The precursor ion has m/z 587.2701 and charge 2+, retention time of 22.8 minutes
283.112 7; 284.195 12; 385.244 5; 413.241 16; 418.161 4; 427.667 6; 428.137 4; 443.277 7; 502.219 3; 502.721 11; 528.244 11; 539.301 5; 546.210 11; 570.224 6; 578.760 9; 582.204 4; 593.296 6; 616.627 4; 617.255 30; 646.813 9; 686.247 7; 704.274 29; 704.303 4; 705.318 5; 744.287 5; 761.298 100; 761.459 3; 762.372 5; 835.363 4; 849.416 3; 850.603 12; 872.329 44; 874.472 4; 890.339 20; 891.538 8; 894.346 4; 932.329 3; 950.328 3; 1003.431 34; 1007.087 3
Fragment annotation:
284.195  b3
385.244  a4
413.241  b4
502.219  y8(2+)
546.210  y3
578.760  p-NH3(2+)
617.255  y4
704.274  y5
761.298  y6
872.329  y7-H2O
890.339  y7
1003.431  y8
Interpretation: GLIEGSAQY[+79.9663]R
Confidence in the match: confident
Molecular formula: C47H77N14O19P
Monoisotopic mass: 1172.5227 Da
Bond coverage: 6 of 9
Protein: Protein ecdysoneless homolog (ECD, O95905)
Location: 348-357
Taxon: Homo sapiens
Observed mass: 1172.526 Da
Residues whose order the peaks leave open: G1-L2, Q8-R10

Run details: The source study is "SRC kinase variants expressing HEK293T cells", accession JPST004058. Sample from Homo sapiens. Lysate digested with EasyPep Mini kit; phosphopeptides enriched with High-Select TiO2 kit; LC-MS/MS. Experimental condition: strain: HEK293T; material: cell lysate; extract: TiO2 phosphopeptide enrichment. Protein cleavage by trypsin.